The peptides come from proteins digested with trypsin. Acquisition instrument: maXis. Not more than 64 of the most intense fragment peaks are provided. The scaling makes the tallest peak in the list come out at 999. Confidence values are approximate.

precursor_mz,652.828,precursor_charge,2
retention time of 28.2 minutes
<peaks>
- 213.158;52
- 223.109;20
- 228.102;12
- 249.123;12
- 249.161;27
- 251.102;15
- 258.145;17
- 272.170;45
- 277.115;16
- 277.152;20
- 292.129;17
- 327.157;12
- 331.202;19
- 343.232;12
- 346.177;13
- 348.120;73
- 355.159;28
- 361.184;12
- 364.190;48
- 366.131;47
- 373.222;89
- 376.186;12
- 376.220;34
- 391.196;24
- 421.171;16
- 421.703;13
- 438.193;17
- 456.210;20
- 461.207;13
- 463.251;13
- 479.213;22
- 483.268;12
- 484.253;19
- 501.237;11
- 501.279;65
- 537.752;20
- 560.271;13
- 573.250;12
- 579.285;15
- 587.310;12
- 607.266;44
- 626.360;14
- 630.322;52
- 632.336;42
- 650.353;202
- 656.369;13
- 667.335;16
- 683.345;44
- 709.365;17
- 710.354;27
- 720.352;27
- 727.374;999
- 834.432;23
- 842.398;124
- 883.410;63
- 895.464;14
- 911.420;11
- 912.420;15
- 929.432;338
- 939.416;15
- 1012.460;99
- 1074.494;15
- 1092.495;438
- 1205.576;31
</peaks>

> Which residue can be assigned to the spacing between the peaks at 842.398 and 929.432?
A difference of 87.034 is observed; it matches serine (S), residue mass 87.032.

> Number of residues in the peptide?
The peptide has 11 residues.

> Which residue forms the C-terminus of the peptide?
Arginine, R.

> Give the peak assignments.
[(272.17, "y2 +PR"), (373.22, "y3 +T"), (501.28, "y4 +Q"), (630.32, "y5 +E"), (727.37, "y6 +P"), (364.19, "y6 2+"), (842.40, "y7 +D"), (421.70, "y7 2+"), (929.43, "y8 +S"), (1092.50, "y9 +Y"), (1205.58, "y10 +L"), (213.16, "b2 +VL"), (376.22, "b3 +Y"), (463.25, "b4 +S"), (483.27, "y4-H2O"), (484.25, "y4-NH3"), (709.37, "y6-H2O"), (710.35, "y6-NH3"), (911.42, "y8-H2O"), (912.42, "y8-NH3"), (456.21, "y8-H2O 2+"), (1074.49, "y9-H2O"), (537.75, "y9-H2O 2+"), (560.27, "b5-H2O"), (223.11, "internal YS-CO"), (249.16, "internal LY-CO"), (251.10, "internal YS"), (277.15, "internal LY"), (348.12, "internal YSD-H2O"), (355.16, "internal PEQ"), (366.13, "internal YSD"), (479.21, "internal LYSD")]

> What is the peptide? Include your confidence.
VLYSDPEQTPR - 0.99

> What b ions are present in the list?
b2, b3 and b4.

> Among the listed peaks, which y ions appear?
y2, y3, y4, y5, y6, y7, y8, y9 and y10.